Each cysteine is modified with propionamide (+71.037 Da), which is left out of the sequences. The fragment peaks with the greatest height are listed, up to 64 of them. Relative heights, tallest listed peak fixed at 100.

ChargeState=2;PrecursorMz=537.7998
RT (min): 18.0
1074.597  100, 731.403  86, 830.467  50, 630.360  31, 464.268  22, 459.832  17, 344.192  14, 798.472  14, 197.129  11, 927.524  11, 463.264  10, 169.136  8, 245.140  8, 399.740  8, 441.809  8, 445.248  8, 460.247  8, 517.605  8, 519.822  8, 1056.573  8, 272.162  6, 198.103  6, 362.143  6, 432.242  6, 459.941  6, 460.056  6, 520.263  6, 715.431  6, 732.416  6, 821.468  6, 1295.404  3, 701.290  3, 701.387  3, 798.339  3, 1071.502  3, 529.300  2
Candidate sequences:
- FPVTGLVEGR (secure, 99%)
PTMs: none
Precursor mass error: -1.8 ppm
Share of listed intensity explained: 68%
Backbone bonds with an ion: 5 of 9
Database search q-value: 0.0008
Measured neutral mass: 1073.585 Da
Order taken from the database: G5-L6, V7-R10
Ions assigned: int PV (197.129), int TGL (272.162), b3 (344.192), b4 (445.248), y4 (460.247), y9(2+) (464.268), y6 (630.360), y7 (731.403), y8 (830.467), y9 (927.524), p (1074.597)

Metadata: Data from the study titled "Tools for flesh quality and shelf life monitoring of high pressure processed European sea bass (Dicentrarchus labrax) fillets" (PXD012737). The analysed material came from Dicentrarchus labrax. The study tests how high pressure processing (600 MPa, 25 °C, 5 min) affects the quality and shelf life of European sea bass fillets stored at 2 °C, compared with unprocessed control fillets. Label-free SWATH-MS proteomics was run on pooled myofibrillar and sarcoplasmic protein extracts from control and processed fillets after short-term and long-term storage. Sample conditions: run type: pooled QC. Proteolytic enzyme: trypsin. Instrument for these spectra: TripleTOF 5600.